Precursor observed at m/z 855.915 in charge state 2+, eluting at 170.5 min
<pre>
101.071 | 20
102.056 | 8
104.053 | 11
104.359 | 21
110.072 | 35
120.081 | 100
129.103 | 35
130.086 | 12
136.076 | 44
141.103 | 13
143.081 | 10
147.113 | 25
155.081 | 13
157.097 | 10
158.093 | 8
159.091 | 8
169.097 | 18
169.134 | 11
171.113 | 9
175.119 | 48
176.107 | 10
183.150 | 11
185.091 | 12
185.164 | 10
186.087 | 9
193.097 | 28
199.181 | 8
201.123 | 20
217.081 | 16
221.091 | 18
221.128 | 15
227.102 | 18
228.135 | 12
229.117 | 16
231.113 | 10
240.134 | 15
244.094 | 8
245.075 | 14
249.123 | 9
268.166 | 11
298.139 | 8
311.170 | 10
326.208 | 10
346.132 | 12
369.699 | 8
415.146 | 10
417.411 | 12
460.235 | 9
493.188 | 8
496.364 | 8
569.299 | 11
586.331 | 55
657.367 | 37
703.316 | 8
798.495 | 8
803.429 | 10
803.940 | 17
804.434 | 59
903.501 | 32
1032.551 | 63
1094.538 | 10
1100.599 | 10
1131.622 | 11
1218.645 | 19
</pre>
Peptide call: FTDESVEVFAPSVQR - very likely
Calculated monoisotopic mass: 1709.8261 Da
Backbone bonds with an ion: 9 of 14
Precursor neutral mass: 1709.815 Da
Ion assignments: immonium Q at 101.071, immonium E at 102.056, immonium F at 120.081, AP-28 internal at 141.103, PS-28 internal at 157.097, y1-17 at 158.093, AP internal at 169.097, y1 at 175.119, PS internal at 185.091, VE-28 internal at 201.123, TD internal at 217.081, a2 at 221.128, VQ internal at 228.135, VE internal at 229.117, b2-18 at 231.113, DE internal at 245.075, b2 at 249.123, b4 at 493.188, y5-17 at 569.299, y5 at 586.331, y6 at 657.367, y7 at 804.434, y8 at 903.501, y9 at 1032.551, y10 at 1131.622, y11 at 1218.645

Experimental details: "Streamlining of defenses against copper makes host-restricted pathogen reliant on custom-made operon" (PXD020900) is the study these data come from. Derived from Bordetella bronchiseptica. Experimental condition: material: cells; medium: Stainer-Scholte medium. Enzyme: trypsin. These spectra were measured on Q Exactive.